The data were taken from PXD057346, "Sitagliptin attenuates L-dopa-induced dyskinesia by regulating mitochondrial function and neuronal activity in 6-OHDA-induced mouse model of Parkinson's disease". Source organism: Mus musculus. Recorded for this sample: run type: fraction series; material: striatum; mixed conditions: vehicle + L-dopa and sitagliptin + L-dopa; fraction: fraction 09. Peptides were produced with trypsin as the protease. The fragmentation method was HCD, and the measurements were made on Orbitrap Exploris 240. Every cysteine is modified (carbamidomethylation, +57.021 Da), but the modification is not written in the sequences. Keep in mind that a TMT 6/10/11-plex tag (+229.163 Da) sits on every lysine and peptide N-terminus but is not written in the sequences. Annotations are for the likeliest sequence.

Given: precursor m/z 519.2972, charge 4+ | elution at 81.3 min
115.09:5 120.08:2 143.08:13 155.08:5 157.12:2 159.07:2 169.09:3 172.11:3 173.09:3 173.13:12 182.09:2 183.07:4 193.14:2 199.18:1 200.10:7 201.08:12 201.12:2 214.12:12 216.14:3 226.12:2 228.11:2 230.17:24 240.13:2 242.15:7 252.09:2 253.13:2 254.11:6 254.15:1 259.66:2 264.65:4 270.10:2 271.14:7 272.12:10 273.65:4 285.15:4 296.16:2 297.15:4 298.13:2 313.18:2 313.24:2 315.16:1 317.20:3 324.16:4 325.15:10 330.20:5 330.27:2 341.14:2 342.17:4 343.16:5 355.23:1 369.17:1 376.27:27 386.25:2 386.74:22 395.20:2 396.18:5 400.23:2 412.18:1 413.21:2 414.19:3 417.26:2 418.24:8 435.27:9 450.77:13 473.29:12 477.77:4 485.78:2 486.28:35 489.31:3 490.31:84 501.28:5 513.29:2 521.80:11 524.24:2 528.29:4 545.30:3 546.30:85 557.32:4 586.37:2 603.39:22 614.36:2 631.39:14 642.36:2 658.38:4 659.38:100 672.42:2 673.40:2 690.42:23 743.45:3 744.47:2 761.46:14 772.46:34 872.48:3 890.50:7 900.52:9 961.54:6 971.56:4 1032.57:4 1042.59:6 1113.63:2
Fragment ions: 376.27 y1, 490.31 y2, 603.39 y3, 690.42 y4, 761.46 y5, 890.50 y6, 961.54 y7, 1032.57 y8, 317.20 b1, 418.24 b2, 546.30 b3, 659.38 b4, 772.46 b5, 900.52 b6, 971.56 b7, 1042.59 b8, 1113.63 b9, 473.29 y2-17, 586.37 y3-17, 672.42 y4-18, 673.40 y4-17, 743.45 y5-18, 400.23 b2-18, 528.29 b3-18, 642.36 b4-17, 631.39 a4, 744.47 a5, 115.09 AA-28 internal, 143.08 AA internal, 159.07 AS internal, 172.11 QA-28 internal, 173.09 AE-28 internal, 173.13 SL-28 internal, 183.07 AE-18 internal, 200.10 QA internal, 201.08 AE internal, 201.12 SL internal, 214.12 AAA internal, 242.15 QL internal, 254.11 AAE-18 internal, 271.14 QAA internal, 272.12 AAE internal, 285.15 AAAA internal, 297.15 SLN-18 internal, 313.18 LQA internal, 315.16 SLN internal, 342.17 QAAA internal, 343.16 AAAE internal, 355.23 QLL internal, 230.17 tag ion
Best candidate: STQLLQAAAAEASLNK
Confidence: very strong
PTMs: only the fixed ones
Formula: C84[13C]8H158N22[15N]2O29
Calculated mass: 2073.1836 Da
Precursor error: -11.5 ppm
Intensity explained: 75%
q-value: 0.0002
Protein's organism: Mus musculus
Order taken from the database: none